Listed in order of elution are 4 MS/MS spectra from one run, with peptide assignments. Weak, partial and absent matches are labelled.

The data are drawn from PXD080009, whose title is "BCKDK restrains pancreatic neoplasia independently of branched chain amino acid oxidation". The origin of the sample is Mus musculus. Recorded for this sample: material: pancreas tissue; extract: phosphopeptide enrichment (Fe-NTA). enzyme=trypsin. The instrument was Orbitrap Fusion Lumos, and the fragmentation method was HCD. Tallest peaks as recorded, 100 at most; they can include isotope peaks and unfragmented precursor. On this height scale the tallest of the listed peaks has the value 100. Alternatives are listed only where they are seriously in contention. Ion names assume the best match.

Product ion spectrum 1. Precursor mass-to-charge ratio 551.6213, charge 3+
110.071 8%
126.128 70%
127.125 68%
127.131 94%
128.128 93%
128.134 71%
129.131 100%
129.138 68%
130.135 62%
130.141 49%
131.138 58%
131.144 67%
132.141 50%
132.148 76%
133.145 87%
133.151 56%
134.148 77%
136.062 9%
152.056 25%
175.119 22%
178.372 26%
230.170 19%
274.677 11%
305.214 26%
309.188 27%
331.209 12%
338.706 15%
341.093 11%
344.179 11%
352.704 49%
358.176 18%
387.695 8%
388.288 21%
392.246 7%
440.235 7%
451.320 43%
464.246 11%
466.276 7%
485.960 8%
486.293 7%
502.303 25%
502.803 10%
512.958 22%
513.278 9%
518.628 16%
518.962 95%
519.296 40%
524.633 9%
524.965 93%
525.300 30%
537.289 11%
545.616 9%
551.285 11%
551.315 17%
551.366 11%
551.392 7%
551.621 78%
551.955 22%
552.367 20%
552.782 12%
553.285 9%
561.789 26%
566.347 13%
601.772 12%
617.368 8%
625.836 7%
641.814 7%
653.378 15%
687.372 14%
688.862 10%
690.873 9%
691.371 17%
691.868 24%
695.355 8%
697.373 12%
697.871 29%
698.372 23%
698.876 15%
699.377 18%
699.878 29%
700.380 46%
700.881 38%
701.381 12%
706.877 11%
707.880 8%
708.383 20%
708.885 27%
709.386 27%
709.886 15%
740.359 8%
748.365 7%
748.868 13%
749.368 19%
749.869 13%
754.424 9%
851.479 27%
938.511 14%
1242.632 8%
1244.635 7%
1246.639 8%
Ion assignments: tag reporter at 126.128, tag reporter at 127.125, tag reporter at 127.131, tag reporter at 128.128, tag reporter at 128.134, tag reporter at 129.131, tag reporter at 129.138, tag reporter at 130.135, tag reporter at 130.141, tag reporter at 131.138, tag reporter at 131.144, tag reporter at 132.141, tag reporter at 132.148, tag reporter at 133.145, tag reporter at 133.151, tag reporter at 134.148, b2²⁺ at 274.677, intact tag at 305.214, b3-H3PO4²⁺ at 309.188, b4-H3PO4²⁺ at 352.704, b3²⁺ at 358.176, b1 at 392.246, y1 at 451.320, precursor-H3PO4³⁺ at 518.962, precursor-H3PO4³⁺ isotope at 519.296, precursor-H2O³⁺ at 545.616, precursor³⁺ at 551.621, precursor³⁺ isotope at 551.955, y2 at 566.347, b8²⁺ at 601.772, b3-H3PO4 at 617.368, y3 at 653.378, y4 at 754.424, y5 at 851.479, y6 at 938.511
Ranked matches:
  [TMTpro]-SRS[Phospho]SPTSDK[TMTpro]: 0.95
Chemical formula: C53[13C]14H116N15[15N]4O26P
Share of listed intensity explained: 61%
Order not shown by the fragments: none

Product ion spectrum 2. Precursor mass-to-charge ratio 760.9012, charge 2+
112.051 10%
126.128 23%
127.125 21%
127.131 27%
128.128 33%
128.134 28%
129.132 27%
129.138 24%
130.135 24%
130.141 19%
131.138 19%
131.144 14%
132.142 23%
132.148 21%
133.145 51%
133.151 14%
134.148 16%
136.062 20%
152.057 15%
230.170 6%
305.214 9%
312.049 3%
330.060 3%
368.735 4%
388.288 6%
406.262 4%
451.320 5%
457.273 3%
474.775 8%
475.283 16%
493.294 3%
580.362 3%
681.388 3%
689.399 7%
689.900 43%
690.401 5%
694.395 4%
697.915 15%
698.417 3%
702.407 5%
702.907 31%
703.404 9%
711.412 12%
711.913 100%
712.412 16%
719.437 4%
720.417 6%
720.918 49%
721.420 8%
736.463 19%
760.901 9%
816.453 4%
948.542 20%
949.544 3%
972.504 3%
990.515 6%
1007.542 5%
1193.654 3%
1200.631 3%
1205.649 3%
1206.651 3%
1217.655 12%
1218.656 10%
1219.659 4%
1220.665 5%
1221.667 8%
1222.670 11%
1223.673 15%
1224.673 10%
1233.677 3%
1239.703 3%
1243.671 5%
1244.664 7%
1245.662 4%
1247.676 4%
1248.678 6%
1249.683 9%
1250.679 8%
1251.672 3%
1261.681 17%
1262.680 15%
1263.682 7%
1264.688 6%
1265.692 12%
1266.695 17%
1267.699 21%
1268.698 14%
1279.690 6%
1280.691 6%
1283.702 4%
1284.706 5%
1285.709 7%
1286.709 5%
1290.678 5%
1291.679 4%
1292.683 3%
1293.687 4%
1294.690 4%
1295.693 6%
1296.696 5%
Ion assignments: tag reporter at 126.128, tag reporter at 127.125, tag reporter at 127.131, tag reporter at 128.128, tag reporter at 128.134, tag reporter at 129.132, tag reporter at 129.138, tag reporter at 130.135, tag reporter at 130.141, tag reporter at 131.138, tag reporter at 131.144, tag reporter at 132.142, tag reporter at 132.148, tag reporter at 133.145, tag reporter at 133.151, tag reporter at 134.148, intact tag at 305.214, b1 at 406.262, y1 at 451.320, y5²⁺ at 474.775, b2-H3PO4 at 475.283, y2 at 580.362, precursor-H3PO4²⁺ at 711.913, precursor-H3PO4²⁺ isotope at 712.412, y3-NH3 at 719.437, y3 at 736.463, precursor²⁺ at 760.901, y5 at 948.542, y5 isotope at 949.544, b6-H3PO4 at 972.504
Ranked matches:
  [TMTpro]-TS[Phospho]PDREK[TMTpro]: 0.95
Chemical formula: C49[13C]14H108N13[15N]4O23P
Share of listed intensity explained: 50%
Order not shown by the fragments: P3-D4

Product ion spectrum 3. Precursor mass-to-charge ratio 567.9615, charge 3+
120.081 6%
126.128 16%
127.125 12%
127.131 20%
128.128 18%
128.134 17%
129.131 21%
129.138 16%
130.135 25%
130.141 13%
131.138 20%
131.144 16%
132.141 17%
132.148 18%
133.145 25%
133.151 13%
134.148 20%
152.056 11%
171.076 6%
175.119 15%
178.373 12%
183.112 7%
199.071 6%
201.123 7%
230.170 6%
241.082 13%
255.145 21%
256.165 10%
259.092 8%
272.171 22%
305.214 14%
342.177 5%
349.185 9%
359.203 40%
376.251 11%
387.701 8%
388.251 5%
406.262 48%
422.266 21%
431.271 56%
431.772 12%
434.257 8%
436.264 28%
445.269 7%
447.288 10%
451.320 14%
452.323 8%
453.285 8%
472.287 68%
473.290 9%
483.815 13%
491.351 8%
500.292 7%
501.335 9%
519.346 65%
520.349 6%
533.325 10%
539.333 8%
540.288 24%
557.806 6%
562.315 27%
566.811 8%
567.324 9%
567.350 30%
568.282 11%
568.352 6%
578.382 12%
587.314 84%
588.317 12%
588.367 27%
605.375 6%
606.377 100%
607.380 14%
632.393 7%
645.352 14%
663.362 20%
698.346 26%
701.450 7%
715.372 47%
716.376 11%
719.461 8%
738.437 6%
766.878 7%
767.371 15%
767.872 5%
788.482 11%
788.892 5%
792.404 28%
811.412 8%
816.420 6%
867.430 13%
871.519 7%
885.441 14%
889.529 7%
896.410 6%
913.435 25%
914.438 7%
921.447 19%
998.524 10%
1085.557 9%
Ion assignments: tag reporter at 126.128, tag reporter at 127.125, tag reporter at 127.131, tag reporter at 128.128, tag reporter at 128.134, tag reporter at 129.131, tag reporter at 129.138, tag reporter at 130.135, tag reporter at 130.141, tag reporter at 131.138, tag reporter at 131.144, tag reporter at 132.141, tag reporter at 132.148, tag reporter at 133.145, tag reporter at 133.151, tag reporter at 134.148, y1 at 175.119, int. LS-H2O at 183.112, int. LS at 201.123, y2-NH3 at 255.145, y2 at 272.171, intact tag at 305.214, y3-NH3 at 342.177, y6-H2O²⁺ at 349.185, y3 at 359.203, b1 at 406.262, y4 at 472.287, y4 isotope at 473.290, a2 at 491.351, b2-H2O at 501.335, b2 at 519.346, b2 isotope at 520.349, a3 at 578.382, y5 at 587.314, y5 isotope at 588.317, b3-H2O at 588.367, b3 at 606.377, b3 isotope at 607.380, y6-NH3 at 698.346, b4-H2O at 701.450, y6 at 715.372, y6 isotope at 716.376, b4 at 719.461, b5-H3PO4 at 788.482, y7 at 816.420, y8-H3PO4 at 885.441, b6-H3PO4 at 889.529, y9-H3PO4 at 998.524, y10-H3PO4 at 1085.557
Ranked matches:
  [TMTpro]-TLSIS[Phospho]TQDLSPR: 0.98
Chemical formula: C63[13C]7H122N17[15N]2O27P
Share of listed intensity explained: 62%
Order not shown by the fragments: none

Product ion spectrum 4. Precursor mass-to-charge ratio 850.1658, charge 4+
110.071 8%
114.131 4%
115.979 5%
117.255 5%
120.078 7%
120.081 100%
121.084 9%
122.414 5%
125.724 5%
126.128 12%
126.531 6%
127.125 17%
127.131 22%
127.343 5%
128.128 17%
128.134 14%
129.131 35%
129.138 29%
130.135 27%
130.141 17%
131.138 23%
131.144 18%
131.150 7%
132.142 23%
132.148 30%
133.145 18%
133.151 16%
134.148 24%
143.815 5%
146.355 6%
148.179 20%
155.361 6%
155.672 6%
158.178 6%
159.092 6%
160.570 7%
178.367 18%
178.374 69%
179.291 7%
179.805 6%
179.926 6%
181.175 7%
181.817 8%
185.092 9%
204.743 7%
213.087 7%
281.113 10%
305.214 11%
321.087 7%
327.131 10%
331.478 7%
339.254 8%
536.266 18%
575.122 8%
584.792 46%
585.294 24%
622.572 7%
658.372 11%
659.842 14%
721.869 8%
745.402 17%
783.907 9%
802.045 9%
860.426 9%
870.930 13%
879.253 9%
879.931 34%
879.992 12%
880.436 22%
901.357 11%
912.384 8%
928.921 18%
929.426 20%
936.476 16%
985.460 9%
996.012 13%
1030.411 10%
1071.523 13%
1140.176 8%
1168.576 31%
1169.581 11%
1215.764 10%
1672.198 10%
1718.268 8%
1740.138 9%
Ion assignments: Imm-F at 120.081, Imm-F isotope at 121.084, tag reporter at 126.128, tag reporter at 127.125, tag reporter at 127.131, tag reporter at 128.128, tag reporter at 128.134, tag reporter at 129.131, tag reporter at 129.138, tag reporter at 130.135, tag reporter at 130.141, tag reporter at 131.138, tag reporter at 131.144, tag reporter at 131.150, tag reporter at 132.142, tag reporter at 132.148, tag reporter at 133.145, tag reporter at 133.151, tag reporter at 134.148, Imm-W at 159.092, int. SP at 185.092, int. DP at 213.087, intact tag at 305.214, int. PND at 327.131, y9²⁺ at 536.266, y10²⁺ at 584.792, y10²⁺ isotope at 585.294, y5 at 658.372, b9-H3PO4²⁺ at 659.842, y6 at 745.402, y7 at 860.426, b13-H3PO4²⁺ at 879.931, b13-H3PO4²⁺ isotope at 880.436, b13²⁺ at 928.921, b13²⁺ isotope at 929.426, b14-H3PO4²⁺ at 936.476, b14²⁺ at 985.460, y9 at 1071.523, y10 at 1168.576, y10 isotope at 1169.581
Ranked matches:
  [TMTpro]-TS[Phospho]SWGELRDPVEDLFLPPNDSPC[Carbamidomethyl]LIR: 0.40
  [TMTpro]-TSS[Phospho]WGELRDPVEDLFLPPNDSPC[Carbamidomethyl]LIR: 0.30
  [TMTpro]-T[Phospho]SSWGELRDPVEDLFLPPNDSPC[Carbamidomethyl]LIR: 0.20
The site of the modification is ambiguous.